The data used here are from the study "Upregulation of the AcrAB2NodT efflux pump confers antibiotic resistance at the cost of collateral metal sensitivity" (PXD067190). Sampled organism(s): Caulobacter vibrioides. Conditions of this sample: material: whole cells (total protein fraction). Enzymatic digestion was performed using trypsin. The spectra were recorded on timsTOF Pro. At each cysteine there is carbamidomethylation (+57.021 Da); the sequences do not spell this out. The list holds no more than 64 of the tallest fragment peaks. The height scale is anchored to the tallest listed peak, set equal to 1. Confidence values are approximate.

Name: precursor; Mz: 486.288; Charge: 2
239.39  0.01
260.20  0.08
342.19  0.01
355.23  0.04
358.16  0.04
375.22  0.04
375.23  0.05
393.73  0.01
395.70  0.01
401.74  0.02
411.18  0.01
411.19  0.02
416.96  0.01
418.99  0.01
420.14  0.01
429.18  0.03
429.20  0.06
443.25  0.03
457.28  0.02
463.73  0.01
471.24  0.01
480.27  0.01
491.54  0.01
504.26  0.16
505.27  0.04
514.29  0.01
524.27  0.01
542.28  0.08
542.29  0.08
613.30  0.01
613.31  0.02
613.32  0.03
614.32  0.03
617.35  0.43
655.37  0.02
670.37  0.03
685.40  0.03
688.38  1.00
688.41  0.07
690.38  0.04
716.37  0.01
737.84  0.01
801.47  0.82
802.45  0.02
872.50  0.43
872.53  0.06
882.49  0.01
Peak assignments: y2 260.20 | y3 375.23 | y4 504.26 | y5 617.35 | y6 688.38 | y7 801.47 | y8 872.50 | b4 355.23 | y6-H2O 670.37 | internal AIED 429.20
Interpretation: VAIAIEDIK - 0.99
Molecular formula: C44H78N10O14 | Intensity explained: 77% | Protein match: Chaperonin GroEL (groEL, P0CAT9) | Location: 124-132 | Termini: one end was not made by the enzyme